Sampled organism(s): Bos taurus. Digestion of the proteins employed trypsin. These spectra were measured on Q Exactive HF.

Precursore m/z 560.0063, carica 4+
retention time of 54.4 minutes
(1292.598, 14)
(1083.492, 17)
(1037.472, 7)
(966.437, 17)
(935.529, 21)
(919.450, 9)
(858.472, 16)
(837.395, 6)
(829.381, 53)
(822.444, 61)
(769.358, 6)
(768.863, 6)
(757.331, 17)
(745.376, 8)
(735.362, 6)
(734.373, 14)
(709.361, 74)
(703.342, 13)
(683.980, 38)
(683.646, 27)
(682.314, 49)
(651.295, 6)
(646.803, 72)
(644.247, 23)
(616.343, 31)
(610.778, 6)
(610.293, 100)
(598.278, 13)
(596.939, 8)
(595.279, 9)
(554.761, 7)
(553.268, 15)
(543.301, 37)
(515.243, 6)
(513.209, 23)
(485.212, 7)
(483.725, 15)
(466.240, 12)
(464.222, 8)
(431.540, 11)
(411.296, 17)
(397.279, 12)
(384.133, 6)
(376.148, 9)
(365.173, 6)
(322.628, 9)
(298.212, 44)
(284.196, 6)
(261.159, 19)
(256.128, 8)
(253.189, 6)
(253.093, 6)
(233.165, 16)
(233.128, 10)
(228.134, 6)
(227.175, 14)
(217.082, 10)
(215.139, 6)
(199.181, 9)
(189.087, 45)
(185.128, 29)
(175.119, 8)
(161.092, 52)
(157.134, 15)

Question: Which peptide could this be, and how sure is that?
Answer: TSPYDHMLPSAAHFSEYAGR
Probability correct: 0.99

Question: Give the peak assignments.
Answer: a2 at 161.092, y1 at 175.119, b2 at 189.087, internal PSA at 256.128, internal PYD at 376.148, internal DHM at 384.133, y12+++ at 431.540, internal PSAAH at 464.222, y4 at 466.240, y8++ at 483.725, internal PYDH at 513.209, y10++ at 554.761, y5 at 595.279, y16+++ at 596.939, y11++ at 598.278, internal PYDHM at 644.247, y12++ at 646.803, y17+++ at 651.295, y6 at 682.314, y18+++ at 683.646, y18+++ iso1 at 683.980, y13++ at 703.342, internal PYDHML at 757.331, y14++ at 768.863, y14++ iso1 at 769.358, y7 at 829.381, y15++ at 837.395, y8 at 966.437, y9 at 1037.472, y12 at 1292.598

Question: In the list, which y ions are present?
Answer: y1, y4, y5, y6, y7, y8, y9, y10, y11, y12, y13, y14, y15, y16, y17 and y18.

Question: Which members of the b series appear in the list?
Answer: b2.